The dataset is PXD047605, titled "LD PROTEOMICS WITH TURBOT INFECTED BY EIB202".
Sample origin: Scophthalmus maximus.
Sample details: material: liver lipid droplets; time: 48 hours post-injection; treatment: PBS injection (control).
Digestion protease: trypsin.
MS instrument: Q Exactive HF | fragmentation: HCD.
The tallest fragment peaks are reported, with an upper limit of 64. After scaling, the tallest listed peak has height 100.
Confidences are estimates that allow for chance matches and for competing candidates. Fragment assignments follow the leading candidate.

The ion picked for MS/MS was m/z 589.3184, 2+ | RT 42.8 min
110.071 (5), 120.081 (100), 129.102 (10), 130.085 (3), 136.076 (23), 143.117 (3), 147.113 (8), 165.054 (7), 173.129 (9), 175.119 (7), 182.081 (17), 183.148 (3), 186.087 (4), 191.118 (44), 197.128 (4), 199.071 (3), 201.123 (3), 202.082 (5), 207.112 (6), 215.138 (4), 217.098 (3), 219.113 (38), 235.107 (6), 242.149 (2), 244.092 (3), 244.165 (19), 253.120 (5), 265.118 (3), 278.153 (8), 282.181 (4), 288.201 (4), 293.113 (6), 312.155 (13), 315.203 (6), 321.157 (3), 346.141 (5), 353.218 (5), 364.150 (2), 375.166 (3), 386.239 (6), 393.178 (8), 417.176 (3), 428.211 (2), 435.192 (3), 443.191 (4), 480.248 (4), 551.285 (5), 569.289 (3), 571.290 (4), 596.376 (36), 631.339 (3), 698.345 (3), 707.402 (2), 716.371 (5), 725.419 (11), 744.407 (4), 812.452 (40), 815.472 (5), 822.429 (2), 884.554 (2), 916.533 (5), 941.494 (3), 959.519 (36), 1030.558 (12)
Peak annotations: 147.113 = y1, 244.165 = y2, 315.203 = y3, 386.239 = y4, 596.376 = y6, 725.419 = y7, 812.452 = y8, 959.519 = y9, 1030.558 = y10, 219.113 = b2, 129.102 = y1-18, 130.085 = y1-17, 707.402 = y7-18, 191.118 = a2, 207.112 = internal FS-28, 217.098 = internal FS-18, 235.107 = internal FS, 282.181 = internal PIA, 346.141 = internal FSE-18, 353.218 = internal PIAA, 364.150 = internal FSE, 120.081 = immonium F
Matches:
  FAFSEPIAAPK | 0.99
Mods: none | Cleavages seen: 9 of 10 | Termini: one end was not made by the enzyme | Order taken from the database: P6-I7